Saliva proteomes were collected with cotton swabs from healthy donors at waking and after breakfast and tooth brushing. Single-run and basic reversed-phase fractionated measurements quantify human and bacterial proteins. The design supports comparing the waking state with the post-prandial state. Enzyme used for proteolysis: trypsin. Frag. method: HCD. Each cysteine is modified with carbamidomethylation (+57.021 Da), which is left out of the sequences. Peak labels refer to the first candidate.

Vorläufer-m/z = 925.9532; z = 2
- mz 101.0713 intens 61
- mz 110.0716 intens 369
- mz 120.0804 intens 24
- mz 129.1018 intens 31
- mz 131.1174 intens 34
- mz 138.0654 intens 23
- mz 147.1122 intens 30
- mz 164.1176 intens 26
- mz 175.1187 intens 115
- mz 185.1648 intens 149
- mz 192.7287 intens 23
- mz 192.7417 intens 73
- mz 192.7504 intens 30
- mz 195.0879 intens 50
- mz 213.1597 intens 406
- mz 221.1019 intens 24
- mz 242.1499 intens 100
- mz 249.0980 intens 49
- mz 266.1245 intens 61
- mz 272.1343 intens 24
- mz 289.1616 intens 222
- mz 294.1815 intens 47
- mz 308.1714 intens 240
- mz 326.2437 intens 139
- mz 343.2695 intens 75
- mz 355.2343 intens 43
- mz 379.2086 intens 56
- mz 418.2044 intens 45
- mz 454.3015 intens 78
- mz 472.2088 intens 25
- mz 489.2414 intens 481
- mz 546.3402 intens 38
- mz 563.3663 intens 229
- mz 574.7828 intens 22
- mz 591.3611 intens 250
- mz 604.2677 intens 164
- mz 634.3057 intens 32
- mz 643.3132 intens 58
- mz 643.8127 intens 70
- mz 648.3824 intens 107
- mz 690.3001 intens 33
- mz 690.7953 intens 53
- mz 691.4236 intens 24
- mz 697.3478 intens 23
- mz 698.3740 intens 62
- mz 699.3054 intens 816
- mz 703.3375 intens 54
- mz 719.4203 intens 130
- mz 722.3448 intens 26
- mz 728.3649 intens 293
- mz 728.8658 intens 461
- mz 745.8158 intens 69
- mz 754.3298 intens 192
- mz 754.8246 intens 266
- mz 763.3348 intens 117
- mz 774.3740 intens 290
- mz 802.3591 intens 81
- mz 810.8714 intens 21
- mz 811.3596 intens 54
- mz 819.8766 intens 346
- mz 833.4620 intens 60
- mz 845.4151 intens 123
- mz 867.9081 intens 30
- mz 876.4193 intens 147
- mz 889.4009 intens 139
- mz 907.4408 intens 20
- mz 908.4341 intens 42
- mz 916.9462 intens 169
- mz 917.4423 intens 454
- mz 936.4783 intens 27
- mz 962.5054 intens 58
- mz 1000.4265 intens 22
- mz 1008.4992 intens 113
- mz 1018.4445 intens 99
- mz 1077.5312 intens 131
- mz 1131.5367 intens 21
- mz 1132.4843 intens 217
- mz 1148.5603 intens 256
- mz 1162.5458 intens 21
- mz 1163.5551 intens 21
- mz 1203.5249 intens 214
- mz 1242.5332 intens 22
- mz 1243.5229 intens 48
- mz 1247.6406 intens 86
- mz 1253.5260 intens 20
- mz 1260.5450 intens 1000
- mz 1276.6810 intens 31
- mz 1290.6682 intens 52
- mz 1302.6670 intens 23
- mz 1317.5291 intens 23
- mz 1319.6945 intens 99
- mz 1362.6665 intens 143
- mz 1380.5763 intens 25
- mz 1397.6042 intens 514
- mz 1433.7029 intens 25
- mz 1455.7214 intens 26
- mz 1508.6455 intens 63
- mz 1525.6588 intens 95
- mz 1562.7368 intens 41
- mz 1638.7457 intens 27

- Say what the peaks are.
  - y1 +R, 175.1187
- y2 +N, 289.1616
- y3 +E, 418.2044
- y4 +A, 489.2414
- y5 +D, 604.2677
- y6 +V, 703.3375
- y7 +A, 774.3740
- y8 +D, 889.4009
- y9 +E, 1018.4445
- y10 +N, 1132.4843
- y11 +A, 1203.5249
- y12 +G, 1260.5450
- y13 +H, 1397.6042
- y13^2, 699.3054
- y14 +Q, 1525.6588
- y14^2, 763.3348
- y15 +L, 1638.7457
- y15^2, 819.8766
- y16^2 +L, 876.4193
- b2 +VL, 213.1597
- b3 +L, 326.2437
- b4 +Q, 454.3015
- b5 +H, 591.3611
- b6 +G, 648.3824
- b7 +A, 719.4203
- b8 +N, 833.4620
- b9 +E, 962.5054
- b10 +D, 1077.5312
- b11 +A, 1148.5603
- b11^2, 574.7828
- b12 +V, 1247.6406
- b13 +D, 1362.6665
- b14 +A, 1433.7029
- b15 +E, 1562.7368
- y2-NH3, 272.1343
- y9-H2O, 1000.4265
- y12-H2O, 1242.5332
- y12-NH3, 1243.5229
- y13-NH3, 1380.5763
- y13-H2O^2, 690.3001
- y13-NH3^2, 690.7953
- y14-NH3, 1508.6455
- y14-H2O^2, 754.3298
- y14-NH3^2, 754.8246
- y15-H2O^2, 810.8714
- y15-NH3^2, 811.3596
- y16-NH3^2, 867.9081
- b11-NH3, 1131.5367
- a2, 185.1648
- a5, 563.3663
- a7, 691.4236
- prec-H2O^2, 916.9462
- prec-NH3^2, 917.4423
- int(HG), 195.0879
- int(LQ), 242.1499
- int(QH), 266.1245
- int(LLQ), 355.2343
- int(LQH), 379.2086
- Q immonium, 101.0713
- H immonium, 110.0716

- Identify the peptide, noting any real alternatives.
  VLLQHGANEDAVDAENR
Match confidence: 0.99